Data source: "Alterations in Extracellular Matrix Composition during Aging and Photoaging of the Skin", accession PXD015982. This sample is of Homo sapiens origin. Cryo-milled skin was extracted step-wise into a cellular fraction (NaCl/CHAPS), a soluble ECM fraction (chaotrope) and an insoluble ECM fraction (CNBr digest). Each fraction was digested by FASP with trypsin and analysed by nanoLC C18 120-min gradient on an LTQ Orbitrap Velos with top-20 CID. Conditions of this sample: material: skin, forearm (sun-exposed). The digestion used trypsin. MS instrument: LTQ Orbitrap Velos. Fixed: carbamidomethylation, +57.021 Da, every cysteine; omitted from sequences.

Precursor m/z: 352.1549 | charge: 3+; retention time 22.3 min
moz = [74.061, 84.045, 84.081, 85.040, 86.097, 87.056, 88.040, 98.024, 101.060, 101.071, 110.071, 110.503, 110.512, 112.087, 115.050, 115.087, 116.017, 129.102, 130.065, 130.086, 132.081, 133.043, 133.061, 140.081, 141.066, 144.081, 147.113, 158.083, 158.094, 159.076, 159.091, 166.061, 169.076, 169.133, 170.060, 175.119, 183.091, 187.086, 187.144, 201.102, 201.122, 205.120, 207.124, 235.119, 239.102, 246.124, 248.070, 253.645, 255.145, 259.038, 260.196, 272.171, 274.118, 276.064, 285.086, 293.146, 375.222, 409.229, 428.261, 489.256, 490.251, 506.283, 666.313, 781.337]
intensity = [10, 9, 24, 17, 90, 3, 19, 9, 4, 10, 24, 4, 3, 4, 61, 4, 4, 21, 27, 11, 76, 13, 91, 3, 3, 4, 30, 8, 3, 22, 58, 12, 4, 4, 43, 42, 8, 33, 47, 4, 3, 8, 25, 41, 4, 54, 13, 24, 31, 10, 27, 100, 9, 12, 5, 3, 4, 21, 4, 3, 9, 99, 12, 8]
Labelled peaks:
| m/z | ion |
|---|---|
| 88.040 | D immonium |
| 110.071 | H immonium |
| 112.087 | R-NH3 immonium |
| 133.043 | C(cam) immonium |
| 158.094 | y1-NH3 |
| 159.091 | W immonium |
| 175.119 | y1 |
| 205.120 | y3²⁺ |
| 246.124 | a2 |
| 253.645 | y4²⁺ |
| 255.145 | y2-NH3 |
| 272.171 | y2 |
| 274.118 | b2 |
| 409.229 | y3 |
| 489.256 | y4-NH3 |
| 506.283 | y4 |
| 666.313 | y5 |
| 781.337 | y6 |
Hits:
1. SWDCPHPR (prob. 98%)
Theoretical neutral mass: 1053.4450 Da | Precursor mass error: -2.1 ppm | Intensity explained: 38% | Bonds covered: 6 of 7 | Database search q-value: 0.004 | From protein: CCN family member 5 (CCN5, O76076) | Species: Homo sapiens | Precursor neutral mass: 1053.443 Da | Residues the ladder does not order: S1-W2